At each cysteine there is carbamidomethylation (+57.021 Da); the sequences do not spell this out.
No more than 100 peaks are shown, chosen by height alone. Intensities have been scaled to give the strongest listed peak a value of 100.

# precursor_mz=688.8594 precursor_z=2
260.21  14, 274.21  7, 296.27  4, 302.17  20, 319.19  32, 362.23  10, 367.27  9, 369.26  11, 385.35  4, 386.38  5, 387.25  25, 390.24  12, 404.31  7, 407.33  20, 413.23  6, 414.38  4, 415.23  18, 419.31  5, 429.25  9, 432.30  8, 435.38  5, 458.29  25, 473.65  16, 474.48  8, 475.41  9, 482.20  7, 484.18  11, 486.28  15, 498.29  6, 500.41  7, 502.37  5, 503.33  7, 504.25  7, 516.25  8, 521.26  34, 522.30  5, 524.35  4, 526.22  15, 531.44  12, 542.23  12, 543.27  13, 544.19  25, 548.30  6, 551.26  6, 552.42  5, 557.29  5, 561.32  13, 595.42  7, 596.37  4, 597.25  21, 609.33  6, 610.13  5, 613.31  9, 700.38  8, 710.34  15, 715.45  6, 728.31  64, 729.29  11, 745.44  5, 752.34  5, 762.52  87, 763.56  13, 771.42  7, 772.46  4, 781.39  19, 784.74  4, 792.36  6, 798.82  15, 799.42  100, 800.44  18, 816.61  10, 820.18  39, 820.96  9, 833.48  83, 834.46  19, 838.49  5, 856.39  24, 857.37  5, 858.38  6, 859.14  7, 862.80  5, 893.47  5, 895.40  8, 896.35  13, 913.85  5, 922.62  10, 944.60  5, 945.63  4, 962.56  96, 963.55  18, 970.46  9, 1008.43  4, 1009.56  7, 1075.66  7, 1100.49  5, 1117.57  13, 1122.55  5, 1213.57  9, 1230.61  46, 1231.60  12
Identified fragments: 260.21 [y2], 407.33 [y3], 521.26 [y4], 762.52 [y7], 833.48 [y8], 962.56 [y9], 1075.66 [y10], 302.17 [b3], 415.23 [b4], 544.19 [b5], 728.31 [b7], 799.42 [b8], 856.39 [b9], 970.46 [b10], 1117.57 [b11], 1230.61 [b12], 390.24 [y3-NH3], 503.33 [y4-H2O], 504.25 [y4-NH3], 561.32 [y5-NH3], 745.44 [y7-NH3], 944.60 [y9-H2O], 526.22 [b5-H2O], 597.25 [b6-H2O], 710.34 [b7-H2O], 781.39 [b8-H2O], 838.49 [b9-H2O], 1100.49 [b11-NH3], 1213.57 [b12-NH3], 274.21 [a3], 387.25 [a4], 516.25 [a5], 700.38 [a7], 771.42 [a8], 522.30 [y4 M+1], 729.29 [b7 M+1], 763.56 [y7 M+1], 800.44 [b8 M+1], 834.46 [y8 M+1], 857.37 [b9 M+1], 963.55 [y9 M+1], 1231.60 [b12 M+1]
Possible sequences:
1. ADDIEALAGNFIK, probability 0.99
Mods: none | Elemental formula: C61H97N15O21 | Mass error: +4.3 ppm | Matched intensity: 66% | Bonds covered: 10 of 12 | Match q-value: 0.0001 | Protein's organism: Bdellovibrio bacteriovorus | Stretches of unproven order: A1-D3

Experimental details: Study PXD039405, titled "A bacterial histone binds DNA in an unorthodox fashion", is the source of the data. Proteins were proteolysed with trypsin. Fragmentation technique: CID. Expect fragment mass errors of up to 0.5 m/z.